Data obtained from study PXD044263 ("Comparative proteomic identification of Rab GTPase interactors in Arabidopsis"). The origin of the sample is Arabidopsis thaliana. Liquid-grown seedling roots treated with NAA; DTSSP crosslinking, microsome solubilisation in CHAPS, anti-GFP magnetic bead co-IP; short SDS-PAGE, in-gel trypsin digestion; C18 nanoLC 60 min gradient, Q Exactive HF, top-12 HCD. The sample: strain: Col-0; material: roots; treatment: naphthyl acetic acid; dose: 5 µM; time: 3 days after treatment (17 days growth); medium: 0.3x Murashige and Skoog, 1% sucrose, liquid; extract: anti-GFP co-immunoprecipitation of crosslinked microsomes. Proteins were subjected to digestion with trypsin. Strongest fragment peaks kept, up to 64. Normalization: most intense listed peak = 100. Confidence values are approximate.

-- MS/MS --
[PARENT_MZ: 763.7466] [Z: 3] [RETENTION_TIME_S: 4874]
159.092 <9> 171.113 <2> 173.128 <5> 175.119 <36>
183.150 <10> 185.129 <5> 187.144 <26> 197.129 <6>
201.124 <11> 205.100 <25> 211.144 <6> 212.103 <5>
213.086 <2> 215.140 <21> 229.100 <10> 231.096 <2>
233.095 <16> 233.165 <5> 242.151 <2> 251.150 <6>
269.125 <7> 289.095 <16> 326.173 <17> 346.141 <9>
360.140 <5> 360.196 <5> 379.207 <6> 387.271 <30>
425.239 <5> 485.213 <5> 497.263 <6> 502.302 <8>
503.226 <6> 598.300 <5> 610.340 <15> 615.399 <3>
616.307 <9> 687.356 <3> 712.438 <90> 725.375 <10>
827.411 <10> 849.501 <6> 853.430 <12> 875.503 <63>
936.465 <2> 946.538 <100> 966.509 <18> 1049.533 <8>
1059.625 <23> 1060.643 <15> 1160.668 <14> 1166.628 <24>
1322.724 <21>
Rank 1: LTC[Carbamidomethyl]GAIAGTVGQTIAYPLDVIR (99%)
Modifications: carbamidomethylation on C3
Backbone bonds with an ion: 12 of 21
Precursor neutral mass: 2288.218 Da
Order not fixed by the main ion series: L1-T2, C3-A5, G8-Q12, P17-L18, V20-I21
Ions assigned:
| m/z | ion |
|---|---|
| 946.538 | y8 |
| 712.438 | y6 |
| 875.503 | y7 |
| 175.119 | y1 |
| 387.271 | y3 |
| 187.144 | a2 |
| 1059.625 | y9 |
| 215.140 | b2 |
| 326.173 | internal PLD |
| 289.095 | internal C[Carbamidomethyl]GA |
| 1160.668 | y10 |
| 201.124 | internal TV |
| 827.411 | b9-18 |
| 183.150 | internal PL-28 |
| 616.307 | b6 |
| 502.302 | y4 |
| 503.226 | b5 |
| 211.144 | internal PL |
| 197.129 | b2-18 |
| 185.129 | internal AI |
| 173.128 | internal TV-28 |
| 425.239 | internal PLDV |
| 598.300 | b6-18 |
| 485.213 | b5-18 |
| 687.356 | b7 |
| 242.151 | internal GAI |
Apparently also in the isolation window: TMMETEEIGVSILQDLHGQR (3+), giving b2 233.095, y5 610.340, y6 725.375, y7 853.430, y8 966.509, y10 1166.628, y12 1322.724